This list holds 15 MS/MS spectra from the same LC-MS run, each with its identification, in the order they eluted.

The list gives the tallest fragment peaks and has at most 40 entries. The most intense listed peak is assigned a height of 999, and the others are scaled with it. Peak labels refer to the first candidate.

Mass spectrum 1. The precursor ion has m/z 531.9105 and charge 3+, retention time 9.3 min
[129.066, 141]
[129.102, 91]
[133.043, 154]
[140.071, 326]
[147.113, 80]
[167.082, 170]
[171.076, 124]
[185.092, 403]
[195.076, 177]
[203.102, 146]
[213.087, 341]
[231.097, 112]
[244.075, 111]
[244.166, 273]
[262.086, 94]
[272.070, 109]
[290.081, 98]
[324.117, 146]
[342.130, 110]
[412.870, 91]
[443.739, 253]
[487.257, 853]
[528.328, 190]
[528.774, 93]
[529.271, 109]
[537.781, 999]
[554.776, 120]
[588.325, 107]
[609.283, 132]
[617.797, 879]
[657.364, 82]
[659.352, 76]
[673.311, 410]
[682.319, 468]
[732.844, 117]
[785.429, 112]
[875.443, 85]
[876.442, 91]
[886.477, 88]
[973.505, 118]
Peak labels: 147.113 = y1 +K, 244.166 = y2 +P, 528.328 = y4 +RQ, 657.364 = y5 +E, 785.429 = y6 +Q, 886.477 = y7 +T, 443.739 = y7^2, 973.505 = y8 +S, 487.257 = y8^2, 537.781 = y9^2 +T, 617.797 = y10^2 +C(+57.02), 682.319 = y11^2 +E, 732.844 = y12^2 +T, 231.097 = b2 +ET, 129.102 = y1-H2O, 528.774 = y9-H2O^2, 529.271 = y9-NH3^2, 609.283 = y10-NH3^2, 673.311 = y11-H2O^2, 213.087 = b2-H2O, 342.130 = b3-H2O, 203.102 = a2, 244.075 = internal C(+57.02)T-H2O, 262.086 = internal C(+57.02)T, 272.070 = internal EC(+57.02)-H2O, 290.081 = internal EC(+57.02), 133.043 = imm(C(cam))
Best candidate: ETEC(+57.02)TSTQERQPK
How sure: 99%
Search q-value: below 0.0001; Observed mass: 1592.710 Da

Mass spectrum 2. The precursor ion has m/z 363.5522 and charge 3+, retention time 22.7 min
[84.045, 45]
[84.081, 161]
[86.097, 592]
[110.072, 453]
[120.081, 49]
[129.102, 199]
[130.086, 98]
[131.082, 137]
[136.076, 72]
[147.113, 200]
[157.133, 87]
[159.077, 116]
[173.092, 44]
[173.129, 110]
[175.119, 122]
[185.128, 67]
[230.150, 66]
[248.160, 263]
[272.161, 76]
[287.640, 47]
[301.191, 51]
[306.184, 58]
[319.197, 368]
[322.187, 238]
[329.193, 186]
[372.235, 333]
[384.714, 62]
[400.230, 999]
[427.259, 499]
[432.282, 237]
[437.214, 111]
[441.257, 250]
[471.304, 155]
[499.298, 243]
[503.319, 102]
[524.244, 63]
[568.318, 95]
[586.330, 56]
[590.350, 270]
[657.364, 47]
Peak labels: 147.113 = y1 +K, 248.160 = y2 +T, 319.197 = y3 +A, 432.282 = y4 +I, 503.319 = y5 +A, 590.350 = y6 +S, 329.193 = b3 +RTA, 400.230 = b4 +A, 499.298 = b5 +V, 586.330 = b6 +S, 657.364 = b7 +A, 129.102 = y1-H2O, 130.086 = y1-NH3, 230.150 = y2-H2O, 568.318 = b6-H2O, 372.235 = a4, 471.304 = a5, 131.082 = internal SA-CO, 157.133 = internal AI-CO, 159.077 = internal SA, 173.092 = internal TA, 185.128 = internal AI, 272.161 = internal SAI, 84.081 = imm(K-NH3), 86.097 = imm(L/I)
Best candidate: RTAAVSAIATK
How sure: 99%
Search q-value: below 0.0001; Observed mass: 1087.635 Da

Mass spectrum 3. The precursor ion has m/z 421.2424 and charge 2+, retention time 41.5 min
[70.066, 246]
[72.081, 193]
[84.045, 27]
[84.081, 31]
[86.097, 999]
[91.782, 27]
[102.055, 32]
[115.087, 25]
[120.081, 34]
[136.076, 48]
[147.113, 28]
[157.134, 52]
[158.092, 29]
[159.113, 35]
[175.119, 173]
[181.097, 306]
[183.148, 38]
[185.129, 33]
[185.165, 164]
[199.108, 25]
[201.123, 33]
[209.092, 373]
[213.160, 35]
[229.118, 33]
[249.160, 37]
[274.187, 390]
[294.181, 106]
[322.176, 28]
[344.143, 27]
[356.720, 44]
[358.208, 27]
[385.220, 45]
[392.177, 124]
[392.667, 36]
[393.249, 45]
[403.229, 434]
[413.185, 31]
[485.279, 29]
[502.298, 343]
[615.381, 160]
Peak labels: 175.119 = y1 +R, 274.187 = y2 +V, 403.229 = y3 +E, 502.298 = y4 +V, 615.381 = y5 +I, 356.720 = y6^2 +P, 158.092 = y1-NH3, 385.220 = y3-H2O, 209.092 = b2-H2O, 322.176 = b3-H2O, 102.055 = a1, 199.108 = a2, 185.165 = internal IV-CO, 201.123 = internal VE-CO, 213.160 = internal IV, 229.118 = internal VE, 70.066 = imm(P), 72.081 = imm(V), 84.045 = imm(E-H2O), 86.097 = imm(L/I)
Best candidate: EPIVEVR
How sure: 99%
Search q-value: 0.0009; Observed mass: 840.470 Da

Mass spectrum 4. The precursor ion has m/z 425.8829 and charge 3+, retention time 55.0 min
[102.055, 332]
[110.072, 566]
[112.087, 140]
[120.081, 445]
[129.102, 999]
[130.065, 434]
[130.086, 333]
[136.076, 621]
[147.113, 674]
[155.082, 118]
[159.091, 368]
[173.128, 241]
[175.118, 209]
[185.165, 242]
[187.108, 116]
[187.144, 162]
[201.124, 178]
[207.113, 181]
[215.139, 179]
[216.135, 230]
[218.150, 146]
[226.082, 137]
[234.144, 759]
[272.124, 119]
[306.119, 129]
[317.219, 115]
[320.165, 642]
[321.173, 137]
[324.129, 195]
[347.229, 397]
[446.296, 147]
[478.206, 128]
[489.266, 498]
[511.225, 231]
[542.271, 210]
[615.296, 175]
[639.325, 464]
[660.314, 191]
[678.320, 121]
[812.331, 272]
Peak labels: 147.113 = y1 +K, 234.144 = y2 +S, 347.229 = y3 +I, 446.296 = y4 +V, 129.102 = y1-H2O, 130.086 = y1-NH3, 216.135 = y2-H2O, 215.139 = y4-NH3^2, 226.082 = b2-H2O, 511.225 = b4-H2O, 812.331 = b6-H2O, 102.055 = a1, 112.087 = imm(R-NH3), 159.091 = imm(W)
Best candidate: ENERWDVISK
How sure: 90%
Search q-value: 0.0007; Observed mass: 1274.627 Da

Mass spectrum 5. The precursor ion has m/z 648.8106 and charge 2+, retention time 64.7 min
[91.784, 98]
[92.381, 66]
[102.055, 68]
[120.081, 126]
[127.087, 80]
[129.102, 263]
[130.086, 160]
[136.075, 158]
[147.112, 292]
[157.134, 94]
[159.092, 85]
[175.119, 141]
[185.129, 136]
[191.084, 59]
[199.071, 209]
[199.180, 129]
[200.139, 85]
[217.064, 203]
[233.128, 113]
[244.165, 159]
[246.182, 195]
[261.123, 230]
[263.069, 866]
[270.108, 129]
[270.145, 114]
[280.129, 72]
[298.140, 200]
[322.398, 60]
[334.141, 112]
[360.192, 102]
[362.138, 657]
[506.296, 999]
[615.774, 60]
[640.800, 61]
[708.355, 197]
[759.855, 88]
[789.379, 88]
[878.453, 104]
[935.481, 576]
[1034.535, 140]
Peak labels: 147.112 = y1 +K, 246.182 = y2 +V, 506.296 = y4 +PY, 708.355 = y6 +SD, 878.453 = y8 +GL, 935.481 = y9 +G, 263.069 = b2 +M(+15.99)D, 362.138 = b3 +V, 129.102 = y1-H2O, 130.086 = y1-NH3, 199.071 = b2-CH4SO, 298.140 = b3-CH4SO, 334.141 = a3, 233.128 = internal PY-CO, 261.123 = internal PY, 360.192 = internal PYV, 136.075 = imm(Y)
Best candidate: M(+15.99)DVGGLSDPYVK
How sure: 99%
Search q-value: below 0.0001; Observed mass: 1295.607 Da

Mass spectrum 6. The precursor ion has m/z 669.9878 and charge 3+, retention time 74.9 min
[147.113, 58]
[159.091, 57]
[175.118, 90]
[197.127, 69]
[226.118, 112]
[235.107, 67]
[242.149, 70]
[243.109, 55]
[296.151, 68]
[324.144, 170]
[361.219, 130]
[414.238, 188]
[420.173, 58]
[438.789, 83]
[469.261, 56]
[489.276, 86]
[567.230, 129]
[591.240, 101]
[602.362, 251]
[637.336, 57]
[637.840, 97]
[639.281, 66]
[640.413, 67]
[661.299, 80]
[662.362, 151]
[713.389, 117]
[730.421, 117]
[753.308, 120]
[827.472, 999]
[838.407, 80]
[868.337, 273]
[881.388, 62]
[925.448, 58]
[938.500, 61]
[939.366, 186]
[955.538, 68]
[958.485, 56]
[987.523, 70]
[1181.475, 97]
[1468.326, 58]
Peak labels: 175.118 = y1 +R, 361.219 = y3 +SV, 489.276 = y4 +Q, 602.362 = y5 +L, 730.421 = y6 +Q, 827.472 = y7 +P, 414.238 = y7^2, 955.538 = y8 +Q, 324.144 = b2 +HW, 567.230 = b4 +NE, 753.308 = b5 +W, 868.337 = b6 +D, 939.366 = b7 +A, 1181.475 = b9 +NQ, 591.240 = b9^2, 713.389 = y6-NH3, 938.500 = y8-NH3, 469.261 = y8-H2O^2, 420.173 = b3-H2O, 296.151 = a2, 226.118 = internal QP, 242.149 = internal QL, 243.109 = internal NQ, 159.091 = imm(W)
Best candidate: HWNEWDANQPQLQSVR
How sure: 99%
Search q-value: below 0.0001; Observed mass: 2006.942 Da

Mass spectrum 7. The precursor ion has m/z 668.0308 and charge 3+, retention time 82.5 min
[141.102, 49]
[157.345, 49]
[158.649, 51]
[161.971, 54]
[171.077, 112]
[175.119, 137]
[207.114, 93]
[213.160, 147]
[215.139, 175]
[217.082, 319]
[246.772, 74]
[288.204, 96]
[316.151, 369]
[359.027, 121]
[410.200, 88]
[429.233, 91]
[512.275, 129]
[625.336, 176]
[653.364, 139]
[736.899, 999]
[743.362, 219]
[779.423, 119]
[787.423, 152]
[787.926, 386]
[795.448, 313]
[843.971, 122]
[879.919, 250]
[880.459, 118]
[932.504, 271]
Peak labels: 175.119 = y1 +R, 625.336 = y5, 795.448 = y7 +GL, 932.504 = y8 +H, 736.899 = y14^2, 787.423 = y15^2 +T, 843.971 = y16^2 +L, 217.082 = b2 +TD, 316.151 = b3 +V, 429.233 = b4 +L, 512.275 = b5-H2O, 213.160 = internal VL, 215.139 = internal LT
Best candidate: TDVLTPAGTTIHGLHALER
How sure: 90%
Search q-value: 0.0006; Observed mass: 2001.071 Da

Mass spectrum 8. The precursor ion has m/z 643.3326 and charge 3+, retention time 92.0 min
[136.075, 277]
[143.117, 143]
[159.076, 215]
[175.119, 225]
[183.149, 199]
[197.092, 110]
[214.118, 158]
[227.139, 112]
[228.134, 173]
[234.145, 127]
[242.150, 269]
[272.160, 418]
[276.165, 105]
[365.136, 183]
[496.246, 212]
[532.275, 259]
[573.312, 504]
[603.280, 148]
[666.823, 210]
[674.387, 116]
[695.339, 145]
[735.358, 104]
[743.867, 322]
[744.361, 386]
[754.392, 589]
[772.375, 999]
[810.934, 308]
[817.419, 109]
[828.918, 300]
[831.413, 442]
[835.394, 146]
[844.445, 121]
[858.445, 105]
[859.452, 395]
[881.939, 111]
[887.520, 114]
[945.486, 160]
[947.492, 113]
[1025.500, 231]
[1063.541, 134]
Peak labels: 175.119 = y1 +R, 1063.541 = y9, 532.275 = y9^2, 666.823 = y12^2 +PGD, 695.339 = y13^2 +G, 743.867 = y14^2 +P, 772.375 = y15^2 +G, 828.918 = y16^2 +L, 159.076 = b2 +TG, 272.160 = b3 +L, 735.358 = y14-NH3^2
Best candidate: TGLLGPGPGDGC(+57.02)FTLPGRR
How sure: 90%
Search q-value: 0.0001; Observed mass: 1926.976 Da

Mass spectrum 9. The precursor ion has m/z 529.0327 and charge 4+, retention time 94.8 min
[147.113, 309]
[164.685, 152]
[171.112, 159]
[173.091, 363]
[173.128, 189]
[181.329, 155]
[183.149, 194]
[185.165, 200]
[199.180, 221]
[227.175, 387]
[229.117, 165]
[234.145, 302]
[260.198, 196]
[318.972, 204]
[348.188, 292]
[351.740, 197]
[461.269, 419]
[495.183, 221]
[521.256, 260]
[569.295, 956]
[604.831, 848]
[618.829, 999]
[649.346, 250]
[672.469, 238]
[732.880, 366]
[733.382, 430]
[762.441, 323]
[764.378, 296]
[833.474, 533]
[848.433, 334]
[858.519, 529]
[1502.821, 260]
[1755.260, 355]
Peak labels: 147.113 = y1 +K, 234.145 = y2 +S, 348.188 = y3 +N, 461.269 = y4 +L, 649.346 = y6 +ST, 764.378 = y7 +D, 569.295 = b9^2, 618.829 = b10^2 +V, 732.880 = b12^2 +LD, 733.382 = b12^2 iso1
Best candidate: TYRDFRLQGVLDSTLNSK
How sure: 90%
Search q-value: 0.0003; Observed mass: 2112.102 Da

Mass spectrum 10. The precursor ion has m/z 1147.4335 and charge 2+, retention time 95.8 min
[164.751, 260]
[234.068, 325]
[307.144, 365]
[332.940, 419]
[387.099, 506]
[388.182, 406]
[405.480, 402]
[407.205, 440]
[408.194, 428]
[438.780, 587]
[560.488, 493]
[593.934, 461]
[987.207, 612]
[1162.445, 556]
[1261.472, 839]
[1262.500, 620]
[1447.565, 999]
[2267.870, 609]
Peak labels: 307.144 = y2 +C(+57.02)K, 408.194 = y3 +T, 1261.472 = y10, 1447.565 = y11 +W, 1162.445 = b8, 387.099 = b3-H2O
Best candidate: EDC(+57.02)QQWWEDC(+57.02)QSSFTC(+57.02)K
How sure: 90%
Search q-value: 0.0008; Observed mass: 2292.852 Da

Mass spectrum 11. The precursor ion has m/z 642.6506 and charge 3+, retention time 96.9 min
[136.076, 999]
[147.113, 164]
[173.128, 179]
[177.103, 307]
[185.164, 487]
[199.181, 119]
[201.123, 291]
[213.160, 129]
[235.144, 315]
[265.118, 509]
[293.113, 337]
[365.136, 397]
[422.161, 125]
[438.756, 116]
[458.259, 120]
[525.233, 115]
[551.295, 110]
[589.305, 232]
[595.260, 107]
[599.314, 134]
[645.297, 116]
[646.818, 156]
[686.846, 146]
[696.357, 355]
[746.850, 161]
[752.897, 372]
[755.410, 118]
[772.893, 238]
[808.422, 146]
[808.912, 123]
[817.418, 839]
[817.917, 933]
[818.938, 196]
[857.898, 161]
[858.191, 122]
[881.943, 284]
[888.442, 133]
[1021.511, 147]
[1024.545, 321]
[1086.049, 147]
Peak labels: 1021.511 = y9, 589.305 = y10^2 +R, 646.818 = y11^2 +D, 696.357 = y12^2 +V, 752.897 = y13^2 +I, 817.418 = y14^2 +E, 881.943 = y15^2 +E, 293.113 = b2 +YE, 422.161 = b3 +E, 808.422 = y14-H2O^2, 808.912 = y14-NH3^2, 265.118 = a2, 185.164 = internal IV-CO, 213.160 = internal IV, 136.076 = imm(Y), 817.917 = y14^2 iso1
Best candidate: YEEIVDRAIEAYNQGR
How sure: 90%
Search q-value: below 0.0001; Observed mass: 1924.930 Da

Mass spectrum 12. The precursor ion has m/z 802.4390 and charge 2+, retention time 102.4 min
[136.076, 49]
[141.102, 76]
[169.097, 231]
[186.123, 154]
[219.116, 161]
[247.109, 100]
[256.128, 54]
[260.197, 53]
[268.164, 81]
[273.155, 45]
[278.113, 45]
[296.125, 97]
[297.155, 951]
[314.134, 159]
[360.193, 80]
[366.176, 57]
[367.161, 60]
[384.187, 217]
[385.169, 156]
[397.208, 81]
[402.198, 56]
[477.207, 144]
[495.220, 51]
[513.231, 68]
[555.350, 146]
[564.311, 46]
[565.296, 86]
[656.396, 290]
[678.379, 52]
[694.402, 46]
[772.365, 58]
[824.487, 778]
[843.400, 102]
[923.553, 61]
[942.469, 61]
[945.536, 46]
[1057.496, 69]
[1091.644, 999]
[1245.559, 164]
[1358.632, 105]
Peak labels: 260.197 = y2 +LK, 656.396 = y6, 824.487 = y8 +PA, 923.553 = y9 +V, 1091.644 = y11 +PA, 694.402 = y14^2 +PAQ, 314.134 = b3 +(+42.01)-SSP, 385.169 = b4 +A, 513.231 = b5 +Q, 296.125 = b3-H2O, 367.161 = b4-H2O, 495.220 = b5-H2O, 141.102 = internal PA-CO, 169.097 = internal PA, 256.128 = internal SPA, 268.164 = internal PAV, 297.155 = internal PAQ, 384.187 = internal SPAQ, 397.208 = internal PLAD, 564.311 = internal PAQPAV, 565.296 = internal PAPLAD
Best candidate: (+42.01)-SSPAQPAVPAPLADLK
How sure: 99%
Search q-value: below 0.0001; Observed mass: 1602.863 Da

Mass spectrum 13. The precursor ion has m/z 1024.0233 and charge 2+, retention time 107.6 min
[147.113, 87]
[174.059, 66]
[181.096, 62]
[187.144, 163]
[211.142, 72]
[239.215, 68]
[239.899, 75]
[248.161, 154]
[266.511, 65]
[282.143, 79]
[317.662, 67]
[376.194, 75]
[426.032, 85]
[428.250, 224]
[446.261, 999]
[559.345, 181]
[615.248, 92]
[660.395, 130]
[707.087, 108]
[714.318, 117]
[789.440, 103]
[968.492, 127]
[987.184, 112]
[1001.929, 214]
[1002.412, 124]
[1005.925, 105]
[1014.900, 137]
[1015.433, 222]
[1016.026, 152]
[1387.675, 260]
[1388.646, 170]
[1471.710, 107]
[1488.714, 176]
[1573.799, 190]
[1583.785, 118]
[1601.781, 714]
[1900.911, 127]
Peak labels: 147.113 = y1 +K, 248.161 = y2 +T, 446.261 = y4 +PT, 559.345 = y5 +L, 660.395 = y6 +T, 789.440 = y7 +E, 174.059 = b1 +(+42.01)-M, 1387.675 = b11, 1488.714 = b12 +T, 1601.781 = b13 +L, 1900.911 = b16 +PTT, 428.250 = y4-H2O, 615.248 = b5-H2O, 714.318 = b6-H2O, 1583.785 = b13-H2O, 1573.799 = a13
Best candidate: (+42.01)-METQTVQRELETLPTTK
How sure: 90%
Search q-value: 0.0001; Observed mass: 2046.032 Da

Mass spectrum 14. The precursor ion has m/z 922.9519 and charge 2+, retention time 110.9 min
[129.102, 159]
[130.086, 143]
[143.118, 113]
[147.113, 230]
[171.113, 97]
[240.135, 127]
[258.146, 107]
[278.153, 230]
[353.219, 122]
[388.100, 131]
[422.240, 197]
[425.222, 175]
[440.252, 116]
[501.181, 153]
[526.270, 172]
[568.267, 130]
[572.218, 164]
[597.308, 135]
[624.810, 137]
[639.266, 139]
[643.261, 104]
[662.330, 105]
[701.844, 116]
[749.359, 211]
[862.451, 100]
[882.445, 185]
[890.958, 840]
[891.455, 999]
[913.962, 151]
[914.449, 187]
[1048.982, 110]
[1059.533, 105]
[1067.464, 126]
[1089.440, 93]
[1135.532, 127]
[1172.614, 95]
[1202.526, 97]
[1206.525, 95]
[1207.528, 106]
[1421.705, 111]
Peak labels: 147.113 = y1 +K, 278.153 = y2 +M, 425.222 = y3 +F, 526.270 = y4 +T, 597.308 = y5 +A, 1135.532 = b9, 568.267 = b9^2, 624.810 = b10^2 +L, 129.102 = y1-H2O, 130.086 = y1-NH3, 701.844 = b12-H2O^2, 890.958 = precursor-CH4SO^2, 913.962 = precursor-H2O^2, 914.449 = precursor-NH3^2, 891.455 = precursor-CH4SO^2 iso1
Best candidate: EFRQM(+15.99)VEAQLATFMK
How sure: 90%
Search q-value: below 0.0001; Observed mass: 1843.889 Da

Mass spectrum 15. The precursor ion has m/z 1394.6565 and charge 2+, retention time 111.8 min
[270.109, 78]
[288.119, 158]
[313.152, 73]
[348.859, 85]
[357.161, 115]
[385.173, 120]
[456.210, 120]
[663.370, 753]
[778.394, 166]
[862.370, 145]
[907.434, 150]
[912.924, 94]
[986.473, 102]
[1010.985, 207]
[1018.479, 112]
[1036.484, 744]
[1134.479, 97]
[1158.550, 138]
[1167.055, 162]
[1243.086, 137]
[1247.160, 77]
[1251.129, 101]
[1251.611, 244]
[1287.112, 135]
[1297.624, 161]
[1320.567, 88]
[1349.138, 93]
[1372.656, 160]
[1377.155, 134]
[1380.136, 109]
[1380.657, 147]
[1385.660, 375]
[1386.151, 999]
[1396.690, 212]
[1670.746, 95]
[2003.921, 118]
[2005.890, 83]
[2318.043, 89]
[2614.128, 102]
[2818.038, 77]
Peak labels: 663.370 = y5, 778.394 = y6 +D, 907.434 = y7 +E, 1036.484 = y8 +E, 912.924 = y14^2, 1010.985 = y16^2 +PV, 1167.055 = y20^2, 288.119 = b3 +(+42.01)-SSA, 385.173 = b4 +P, 456.210 = b5 +A, 1018.479 = y8-H2O, 1134.479 = y9-NH3, 1320.567 = y10-NH3, 2003.921 = y16-NH3, 1158.550 = y20-NH3^2, 270.109 = b3-H2O, 1385.660 = precursor-H2O^2, 1386.151 = precursor-NH3^2, 313.152 = internal APGS, 357.161 = internal PVC(+57.02)
Best candidate: (+42.01)-SSAPAPGSAPVC(+57.02)LTLWDEEDFQGRR
How sure: 90%
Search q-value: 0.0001; Observed mass: 2787.298 Da

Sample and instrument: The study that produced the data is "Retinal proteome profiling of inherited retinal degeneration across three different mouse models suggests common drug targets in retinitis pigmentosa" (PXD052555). Sample organism: Mus musculus. Conditions of this sample: material: retina; genotype: Pde6b rd10 homozygous; health: retinitis pigmentosa model; time: postnatal day 38; setting: dark rearing to postnatal day 28, then cyclic light rearing for 9 days; sex: female. Protease for the digest: trypsin. The peptide ions were fragmented by HCD; the mass spectrometer was Q Exactive.